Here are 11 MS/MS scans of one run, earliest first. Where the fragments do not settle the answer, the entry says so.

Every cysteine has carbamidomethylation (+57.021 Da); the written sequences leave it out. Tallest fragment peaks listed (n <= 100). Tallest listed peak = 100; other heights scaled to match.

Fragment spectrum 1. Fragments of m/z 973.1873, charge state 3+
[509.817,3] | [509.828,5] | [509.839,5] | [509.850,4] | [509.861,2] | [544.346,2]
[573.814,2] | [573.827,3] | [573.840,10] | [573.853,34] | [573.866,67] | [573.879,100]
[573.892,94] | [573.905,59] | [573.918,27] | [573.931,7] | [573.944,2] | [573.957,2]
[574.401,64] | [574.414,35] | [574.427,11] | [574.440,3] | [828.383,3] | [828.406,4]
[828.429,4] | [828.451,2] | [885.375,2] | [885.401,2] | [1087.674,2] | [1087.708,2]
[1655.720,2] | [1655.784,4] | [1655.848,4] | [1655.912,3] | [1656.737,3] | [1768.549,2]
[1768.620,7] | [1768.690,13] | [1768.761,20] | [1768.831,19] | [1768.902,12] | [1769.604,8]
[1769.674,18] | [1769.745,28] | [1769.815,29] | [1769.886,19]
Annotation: y(15) at 1655.784; y(15)++ at 828.383; y(16) at 1768.831
Rank 1: ALQQLPVAPIDLSYGHKGHGHFTQSGR picked at isotope +3 - 0.50

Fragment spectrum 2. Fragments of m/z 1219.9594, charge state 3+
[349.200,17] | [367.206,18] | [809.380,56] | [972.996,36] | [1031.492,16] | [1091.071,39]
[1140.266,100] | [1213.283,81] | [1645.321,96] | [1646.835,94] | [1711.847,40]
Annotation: y(7) at 809.380; y(16) at 1711.847; y(32)++ at 1645.321; b(3) at 367.206; b(19)++ at 972.996; b(3)-H2O at 349.200; precursor-H2O+++ at 1213.283
Rank 1: HTKPNPMAGVQGGIVEKEAPLHASNVAIFNGETNK picked at isotope +2 - 0.60

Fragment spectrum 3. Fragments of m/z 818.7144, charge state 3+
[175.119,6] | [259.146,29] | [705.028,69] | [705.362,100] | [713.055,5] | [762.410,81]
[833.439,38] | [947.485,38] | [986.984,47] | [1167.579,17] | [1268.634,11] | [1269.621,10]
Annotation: y(1) at 175.119; y(7) at 762.410; y(8) at 833.439; y(9) at 947.485; y(11) at 1167.579; y(12) at 1268.634
Rank 1: LDSEFDNTYVTGYNAGTNTLTR picked at isotope +2 - 0.90

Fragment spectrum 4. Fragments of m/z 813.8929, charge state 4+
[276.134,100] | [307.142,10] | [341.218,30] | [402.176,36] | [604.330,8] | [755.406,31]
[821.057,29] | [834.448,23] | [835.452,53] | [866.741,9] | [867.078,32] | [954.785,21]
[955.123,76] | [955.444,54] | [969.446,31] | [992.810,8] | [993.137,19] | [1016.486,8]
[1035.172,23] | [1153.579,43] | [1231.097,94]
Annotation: y(2) at 307.142; y(20)++ at 1231.097; y(20)+++ at 821.057; y(21)+++ at 866.741; y(23)+++ at 954.785; y(26)+++ at 1035.172; b(3) at 276.134; int. TYH at 402.176; y(21)+++ M+1 at 867.078; y(23)+++ M+1 at 955.123
Rank 1: FGAITYHPVAEKFDINFDESYIRTECK picked at isotope +2 - 0.55

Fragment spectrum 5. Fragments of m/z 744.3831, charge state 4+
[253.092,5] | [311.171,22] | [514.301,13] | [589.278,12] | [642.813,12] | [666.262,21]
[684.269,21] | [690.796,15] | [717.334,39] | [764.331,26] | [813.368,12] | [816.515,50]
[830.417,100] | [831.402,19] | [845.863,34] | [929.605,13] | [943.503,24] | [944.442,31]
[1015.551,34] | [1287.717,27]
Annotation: y(9)++ at 514.301; y(19)++ at 1015.551; b(2) at 253.092; b(6) at 684.269; b(8) at 944.442; b(6)-H2O at 666.262
Rank 1: HDAMQTFLGGTTAHVLEHPLCNVLAIK picked at isotope +1 - 0.60

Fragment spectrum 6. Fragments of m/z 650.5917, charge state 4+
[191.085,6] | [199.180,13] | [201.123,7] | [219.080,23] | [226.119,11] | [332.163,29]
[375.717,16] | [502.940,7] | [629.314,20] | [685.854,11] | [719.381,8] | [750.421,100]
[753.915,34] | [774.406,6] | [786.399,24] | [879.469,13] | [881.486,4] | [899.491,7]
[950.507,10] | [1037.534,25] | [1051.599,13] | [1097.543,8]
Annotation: y(6) at 750.421; y(6)++ at 375.717; y(7) at 879.469; y(8) at 950.507; y(9) at 1037.534; y(11)++ at 629.314; y(12)++ at 685.854; b(8) at 786.399; b(9) at 899.491; b(11)-H2O at 1097.543; a(2) at 199.180; int. SI at 201.123
Rank 1: IIGQSSEAIESILGYSAEPELVHR picked at isotope +1 - 0.90

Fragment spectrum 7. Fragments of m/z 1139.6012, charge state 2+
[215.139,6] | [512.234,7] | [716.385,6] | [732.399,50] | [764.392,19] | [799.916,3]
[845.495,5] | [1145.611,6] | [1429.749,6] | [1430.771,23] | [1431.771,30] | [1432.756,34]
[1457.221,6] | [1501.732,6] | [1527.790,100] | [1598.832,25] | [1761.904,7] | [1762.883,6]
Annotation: y(6) at 732.399; y(7) at 845.495; y(9) at 1145.611; y(12) at 1430.771; y(13) at 1527.790; y(13)++ at 764.392; y(14) at 1598.832; y(14)++ at 799.916; y(15) at 1761.904; b(2) at 215.139; y(12) M+1 at 1431.771
Rank 1: TLSLTYAPGEVYHLPAEFLR picked at isotope +1 - 0.90

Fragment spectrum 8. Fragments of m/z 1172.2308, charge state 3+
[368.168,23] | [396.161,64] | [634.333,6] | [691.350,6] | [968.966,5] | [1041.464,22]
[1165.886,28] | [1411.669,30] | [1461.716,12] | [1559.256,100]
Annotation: y(6) at 634.333; y(27)++ at 1411.669; y(30)++ at 1559.256; b(4) at 396.161; b(7) at 691.350; a(4) at 368.168; precursor-NH3+++ at 1165.886
Rank 1: NSGHPVVGLITEWADATGAVETRDEASDLGGTMR picked at isotope +2 - 0.60

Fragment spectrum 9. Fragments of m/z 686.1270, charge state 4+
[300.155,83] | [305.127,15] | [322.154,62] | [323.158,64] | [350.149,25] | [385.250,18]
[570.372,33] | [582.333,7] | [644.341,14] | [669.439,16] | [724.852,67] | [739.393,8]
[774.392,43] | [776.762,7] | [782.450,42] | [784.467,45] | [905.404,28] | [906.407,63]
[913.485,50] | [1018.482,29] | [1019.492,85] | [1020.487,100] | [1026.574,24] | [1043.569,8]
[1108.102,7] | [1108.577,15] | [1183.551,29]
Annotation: y(5) at 570.372; y(6) at 669.439; y(7) at 784.467; y(19)++ at 1043.569; y(21)+++ at 776.762; b(3) at 300.155
Rank 1: IADLLEADADRFAVLETLDVGKPIR picked at isotope +1 - 0.90

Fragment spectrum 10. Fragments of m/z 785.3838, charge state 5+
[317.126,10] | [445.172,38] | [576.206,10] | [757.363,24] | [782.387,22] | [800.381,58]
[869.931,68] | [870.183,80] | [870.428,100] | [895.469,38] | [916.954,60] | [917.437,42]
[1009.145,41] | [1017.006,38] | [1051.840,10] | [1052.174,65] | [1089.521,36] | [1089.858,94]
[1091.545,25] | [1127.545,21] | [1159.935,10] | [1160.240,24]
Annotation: y(13)++ at 757.363; y(16)++ at 916.954; y(18)++ at 1017.006; y(28)+++ at 1051.840; y(29)+++ at 1089.521; b(3) at 317.126; y(28)+++ M+1 at 1052.174; y(29)+++ M+1 at 1089.858
Rank 1: NAMGAPLIESSSFHDALFSLGYVHAGDRIEQMVAMR picked at isotope +2 - 0.60

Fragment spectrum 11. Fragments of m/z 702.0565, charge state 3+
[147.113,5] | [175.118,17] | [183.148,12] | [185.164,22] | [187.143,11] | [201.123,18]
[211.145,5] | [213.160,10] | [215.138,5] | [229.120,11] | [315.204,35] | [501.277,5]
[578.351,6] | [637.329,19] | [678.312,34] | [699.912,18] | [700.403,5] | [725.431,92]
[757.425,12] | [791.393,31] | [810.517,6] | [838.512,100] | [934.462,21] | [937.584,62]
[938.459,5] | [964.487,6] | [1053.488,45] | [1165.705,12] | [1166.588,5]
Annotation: y(1) at 147.113; y(3) at 315.204; y(6) at 678.312; y(7) at 791.393; y(8) at 938.459; y(9) at 1053.488; y(10) at 1166.588; b(7) at 725.431; b(8) at 838.512; b(9) at 937.584; b(11) at 1165.705; y(2)-NH3 at 201.123; a(8) at 810.517; int. IV-CO at 185.164; int. IV at 213.160; int. DI at 229.120
Rank 1: LRDIGGLIVIDFIDM(+15.99)TPAK picked at isotope +1 - 0.99

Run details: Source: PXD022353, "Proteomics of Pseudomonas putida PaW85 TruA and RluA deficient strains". The sample derives from Pseudomonas putida KT2440. Sample conditions: strain: PaW85 (KT2440 isogenic); material: whole cells; genotype: wild type; medium: M9 glucose + casamino acids; time: mid-log phase. Digestion of the proteins employed trypsin. The measurements were made on LTQ Orbitrap XL.